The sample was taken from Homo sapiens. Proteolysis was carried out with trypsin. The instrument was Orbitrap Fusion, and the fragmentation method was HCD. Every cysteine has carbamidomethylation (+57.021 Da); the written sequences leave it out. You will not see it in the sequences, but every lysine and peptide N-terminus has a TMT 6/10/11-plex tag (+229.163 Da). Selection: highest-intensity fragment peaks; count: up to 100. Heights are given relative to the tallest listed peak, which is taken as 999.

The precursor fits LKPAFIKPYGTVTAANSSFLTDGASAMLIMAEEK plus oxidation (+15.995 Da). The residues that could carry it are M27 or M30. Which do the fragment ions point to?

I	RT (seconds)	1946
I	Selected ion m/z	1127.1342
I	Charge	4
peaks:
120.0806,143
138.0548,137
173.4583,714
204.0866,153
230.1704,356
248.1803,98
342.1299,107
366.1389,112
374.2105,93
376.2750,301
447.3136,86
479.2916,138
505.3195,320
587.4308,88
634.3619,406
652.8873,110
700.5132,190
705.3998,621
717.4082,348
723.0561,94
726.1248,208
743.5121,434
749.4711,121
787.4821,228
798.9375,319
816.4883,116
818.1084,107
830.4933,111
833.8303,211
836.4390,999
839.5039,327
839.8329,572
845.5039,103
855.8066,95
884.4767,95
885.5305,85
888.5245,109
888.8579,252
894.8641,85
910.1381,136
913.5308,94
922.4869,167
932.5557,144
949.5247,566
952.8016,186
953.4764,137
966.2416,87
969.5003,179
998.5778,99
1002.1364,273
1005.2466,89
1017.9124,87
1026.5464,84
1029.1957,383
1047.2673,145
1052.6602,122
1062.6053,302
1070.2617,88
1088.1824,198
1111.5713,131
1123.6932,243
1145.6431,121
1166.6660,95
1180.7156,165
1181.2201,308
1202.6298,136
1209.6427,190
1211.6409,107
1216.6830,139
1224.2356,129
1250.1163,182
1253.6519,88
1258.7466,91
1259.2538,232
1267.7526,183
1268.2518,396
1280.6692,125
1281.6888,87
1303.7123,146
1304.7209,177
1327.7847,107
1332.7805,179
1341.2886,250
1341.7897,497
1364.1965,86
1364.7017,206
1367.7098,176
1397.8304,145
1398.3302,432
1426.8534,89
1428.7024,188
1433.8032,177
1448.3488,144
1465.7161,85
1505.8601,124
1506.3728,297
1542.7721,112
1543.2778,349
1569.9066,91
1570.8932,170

Ion evidence (y5 at 836.4390, y6 at 949.5247 and y7 at 1062.6053) fits M27, not M30. Result: site M27, LKPAFIKPYGTVTAANSSFLTDGASAM(ox)LIMAEEK.

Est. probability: 0.90
Ion assignments: 120.0806 [Imm-F]; 230.1704 [cleaved tag]; 374.2105 [internal M(ox)LI]; 376.2750 [y1]; 505.3195 [y2]; 634.3619 [y3]; 700.5132 [b2]; 705.3998 [y4]; 743.5121 [b7²⁺]; 749.4711 [b15³⁺]; 787.4821 [b16³⁺]; 816.4883 [b17³⁺]; 836.4390 [y5]; 845.5039 [b18³⁺]; 949.5247 [y6]; 1002.1364 [b12²⁺]; 1052.6602 [b13²⁺]; 1062.6053 [y7]; 1088.1824 [b14²⁺]; 1123.6932 [b15²⁺]; 1145.6431 [y8-CH4SO]; 1180.7156 [b16²⁺]; 1181.2201 [b16²⁺ M+1]; 1209.6427 [y8]; 1216.6830 [y9-CH4SO]; 1224.2356 [b17²⁺]; 1258.7466 [b18-H2O²⁺]; 1259.2538 [b18-NH3²⁺]; 1267.7526 [b18²⁺]; 1268.2518 [b18²⁺ M+1]; 1280.6692 [y9]; 1303.7123 [y10-CH4SO]; 1304.7209 [y10-CH4SO M+1]; 1332.7805 [b19-NH3²⁺]; 1341.2886 [b19²⁺]; 1341.7897 [b19²⁺ M+1]; 1367.7098 [y10]; 1397.8304 [b20²⁺]; 1398.3302 [b20²⁺ M+1]; 1448.3488 [b21²⁺]; 1505.8601 [b22²⁺]; 1506.3728 [b22²⁺ M+1]; 1569.9066 [b24²⁺]